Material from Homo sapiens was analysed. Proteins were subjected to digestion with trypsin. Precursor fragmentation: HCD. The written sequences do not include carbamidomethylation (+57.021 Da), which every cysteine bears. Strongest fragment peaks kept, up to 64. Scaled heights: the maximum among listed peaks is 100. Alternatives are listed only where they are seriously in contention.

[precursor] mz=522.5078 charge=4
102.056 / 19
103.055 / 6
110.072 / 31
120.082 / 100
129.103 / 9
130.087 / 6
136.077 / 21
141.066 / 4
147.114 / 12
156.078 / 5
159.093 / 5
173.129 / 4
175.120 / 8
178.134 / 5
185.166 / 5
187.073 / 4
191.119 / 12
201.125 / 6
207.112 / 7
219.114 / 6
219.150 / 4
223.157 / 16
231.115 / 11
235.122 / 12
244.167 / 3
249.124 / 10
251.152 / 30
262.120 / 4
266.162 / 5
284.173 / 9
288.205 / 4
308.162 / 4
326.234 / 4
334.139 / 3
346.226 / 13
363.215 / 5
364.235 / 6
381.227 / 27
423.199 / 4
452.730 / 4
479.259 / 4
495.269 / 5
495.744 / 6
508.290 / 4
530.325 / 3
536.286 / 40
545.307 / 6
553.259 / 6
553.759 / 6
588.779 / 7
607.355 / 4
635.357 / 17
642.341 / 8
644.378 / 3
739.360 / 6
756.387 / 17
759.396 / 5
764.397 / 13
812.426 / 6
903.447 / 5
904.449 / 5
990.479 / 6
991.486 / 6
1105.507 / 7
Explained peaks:
* 147.114 = y1
* 284.173 = y2
* 381.227 = y3
* 191.119 = y3++
* 495.269 = y4
* 642.341 = y5
* 756.387 = y6
* 903.447 = y7
* 990.479 = y8
* 495.744 = y8++
* 1105.507 = y9
* 553.259 = y9++
* 588.779 = y10++
* 251.152 = b2
* 364.235 = b3
* 479.259 = b4
* 536.286 = b5
* 635.357 = b6
* 764.397 = b7
* 129.103 = y1-H2O
* 130.087 = y1-NH3
* 266.162 = y2-H2O
* 363.215 = y3-H2O
* 739.360 = y6-NH3
* 346.226 = b3-H2O
* 223.157 = a2
* 508.290 = a5
* 607.355 = a6
* 187.073 = internal AD
* 219.114 = internal FA
* 235.122 = internal PH
* 262.120 = internal FN
* 334.139 = internal FAD
* 102.056 = Imm-E
* 110.072 = Imm-H
* 120.082 = Imm-F
* 553.759 = y9++ isotope
* 904.449 = y7 isotope
* 991.486 = y8 isotope
Candidate: HLLN(deam)GVEFADSFNFNPHK [confident]
PTMs: deamidation on N4; Formula: C96H135N25O28; Cleavages seen: 16 of 17; Source protein: Aromatic-L-amino-acid decarboxylase (DDC, P20711); Protein positions: 286-303; Protein's organism: Homo sapiens; Precursor neutral mass: 2086.002 Da